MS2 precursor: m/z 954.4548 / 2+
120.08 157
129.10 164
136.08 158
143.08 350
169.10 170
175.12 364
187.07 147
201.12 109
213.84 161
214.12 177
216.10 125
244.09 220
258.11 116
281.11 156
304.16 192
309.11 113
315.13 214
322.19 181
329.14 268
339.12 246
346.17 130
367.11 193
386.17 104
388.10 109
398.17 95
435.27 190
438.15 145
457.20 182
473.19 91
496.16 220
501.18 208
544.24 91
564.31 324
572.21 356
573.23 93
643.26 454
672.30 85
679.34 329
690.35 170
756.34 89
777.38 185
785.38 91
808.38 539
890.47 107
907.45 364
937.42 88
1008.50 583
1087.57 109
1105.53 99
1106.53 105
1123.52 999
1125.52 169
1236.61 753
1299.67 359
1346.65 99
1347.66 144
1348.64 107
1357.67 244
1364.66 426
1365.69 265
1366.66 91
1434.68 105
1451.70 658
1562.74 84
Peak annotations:
175.12	y1 +R
322.19	y2 +F
435.27	y3 +L
564.31	y4 +E
679.34	y5 +D
808.38	y6 +E
907.45	y7 +V
1008.50	y8 +T
1123.52	y9 +D
1236.61	y10 +L
1364.66	y11 +Q
1451.70	y12 +S
143.08	b2 +AA
214.12	b3 +A
329.14	b4 +D
457.20	b5 +Q
544.24	b6 +S
672.30	b7 +Q
785.38	b8 +L
1105.53	y9-H2O
1346.65	y11-H2O
1347.66	y11-NH3
1434.68	y12-NH3
1562.74	y13-NH3
187.07	int AD
201.12	int TV
216.10	int QS
244.09	int DQ
258.11	int AAD
315.13	int ADQ
386.17	int AADQ
120.08	immonium F
1106.53	y9-H2O M+1
Leading candidate: AAADQSQLDTVEDELFR (prob. 99%)
Chemical formula: C80H126N22O32 | Calculated monoisotopic mass: 1906.8908 Da | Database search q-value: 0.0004 | Precursor neutral mass: 1906.895 Da

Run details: The digesting enzyme was trypsin. How were the spectra acquired? On Q Exactive HF, using HCD.